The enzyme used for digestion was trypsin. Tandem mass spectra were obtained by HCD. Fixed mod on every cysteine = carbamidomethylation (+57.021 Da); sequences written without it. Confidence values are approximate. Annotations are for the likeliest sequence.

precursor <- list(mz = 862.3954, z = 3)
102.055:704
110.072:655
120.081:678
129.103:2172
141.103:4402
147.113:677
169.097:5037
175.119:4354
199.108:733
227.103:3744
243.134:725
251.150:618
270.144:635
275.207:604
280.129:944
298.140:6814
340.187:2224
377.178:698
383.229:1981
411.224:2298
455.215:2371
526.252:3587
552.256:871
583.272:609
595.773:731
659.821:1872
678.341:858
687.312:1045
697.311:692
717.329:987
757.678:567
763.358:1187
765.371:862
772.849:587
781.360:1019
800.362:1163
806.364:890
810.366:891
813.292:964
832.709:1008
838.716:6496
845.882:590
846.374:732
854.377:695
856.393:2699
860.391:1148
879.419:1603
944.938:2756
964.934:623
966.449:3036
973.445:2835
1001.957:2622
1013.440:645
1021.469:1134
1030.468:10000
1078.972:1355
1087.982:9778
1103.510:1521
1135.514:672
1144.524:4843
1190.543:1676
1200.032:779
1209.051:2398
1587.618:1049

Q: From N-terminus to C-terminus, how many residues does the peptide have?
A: Residues: 25.

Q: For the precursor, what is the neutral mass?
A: Subtract 1.00728 from the m/z and multiply the result by 3: 2584.164 Da.

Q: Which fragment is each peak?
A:
102.06 → imm E
110.07 → imm H
141.10 → a2
169.10 → b2
175.12 → y1
199.11 → int(PT)
227.10 → int(PE)
243.13 → int(EL)
270.14 → a3
280.13 → b3-H2O
298.14 → b3
340.19 → int(PEL)
377.18 → y3
383.23 → a4
411.22 → b4
455.22 → int(PELD)
526.25 → b5
552.26 → y10++
583.27 → b6
595.77 → y11++
659.82 → y12++
678.34 → y6
697.31 → b8
717.33 → y13++
765.37 → y7
772.85 → y14-NH3++
781.36 → y14++
806.36 → y23+++
810.37 → b16++
838.72 → y24+++
845.88 → y15++
856.39 → parent-H2O+++
879.42 → y8
944.94 → y17++
964.93 → y18-NH3++
966.45 → y9
973.45 → y18++
1001.96 → y19++
1021.47 → y20-H2O++
1030.47 → y20++
1078.97 → y21-H2O++
1087.98 → y21++
1103.51 → y10
1135.51 → y22-H2O++
1144.52 → y22++
1190.54 → y11
1200.03 → y23-H2O++
1209.05 → y23++

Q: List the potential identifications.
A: APELDGGGPTEQDKSHSNSSTLSDR, 0.99